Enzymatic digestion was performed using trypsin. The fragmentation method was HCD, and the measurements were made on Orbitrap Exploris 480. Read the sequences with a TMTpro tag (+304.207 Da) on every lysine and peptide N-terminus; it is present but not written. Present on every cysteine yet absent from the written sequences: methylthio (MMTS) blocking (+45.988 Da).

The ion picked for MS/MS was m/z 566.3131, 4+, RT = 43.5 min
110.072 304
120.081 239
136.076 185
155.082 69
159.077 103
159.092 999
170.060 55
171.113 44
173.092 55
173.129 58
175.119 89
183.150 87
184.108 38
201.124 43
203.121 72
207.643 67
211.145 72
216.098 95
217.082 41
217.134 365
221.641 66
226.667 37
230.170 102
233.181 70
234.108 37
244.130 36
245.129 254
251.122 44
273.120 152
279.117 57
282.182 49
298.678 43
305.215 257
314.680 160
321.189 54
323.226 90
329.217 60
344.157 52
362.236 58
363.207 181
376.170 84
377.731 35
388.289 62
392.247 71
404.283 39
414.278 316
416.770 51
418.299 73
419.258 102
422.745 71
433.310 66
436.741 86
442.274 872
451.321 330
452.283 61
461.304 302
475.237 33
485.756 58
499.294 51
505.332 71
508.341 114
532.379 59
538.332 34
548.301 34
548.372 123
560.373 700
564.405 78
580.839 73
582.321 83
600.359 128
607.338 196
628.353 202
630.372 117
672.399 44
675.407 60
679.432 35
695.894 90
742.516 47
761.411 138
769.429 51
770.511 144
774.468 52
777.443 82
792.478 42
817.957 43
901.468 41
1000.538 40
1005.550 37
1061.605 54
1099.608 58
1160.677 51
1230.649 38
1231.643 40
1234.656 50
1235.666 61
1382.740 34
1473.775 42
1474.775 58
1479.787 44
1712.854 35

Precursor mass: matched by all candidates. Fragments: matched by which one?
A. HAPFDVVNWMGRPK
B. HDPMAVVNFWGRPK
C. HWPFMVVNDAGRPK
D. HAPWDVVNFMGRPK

C, that is, HWPFMVVNDAGRPK. Matched b and y fragment ions: 6 for A, 4 for B, 16 for C and 4 for D.

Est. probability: 99%
Peak labels:
ion	m/z
y1	451.32
y2	548.37
y5++	416.77
y7	1061.61
y8	1160.68
y8++	580.84
y9++	630.37
y10++	695.89
y11++	769.43
y12++	817.96
b1	442.27
b1++	221.64
b2	628.35
b2++	314.68
b3++	363.21
b4++	436.74
y1-H2O	433.31
a1	414.28
a2	600.36
internal PF-CO	217.13
internal PF	245.13
internal FM-CO	251.12
internal FM	279.12
internal PFM	376.17
internal PFMV	475.24
imm. H	110.07
imm. F	120.08
imm. W	159.09
cleaved tag	305.22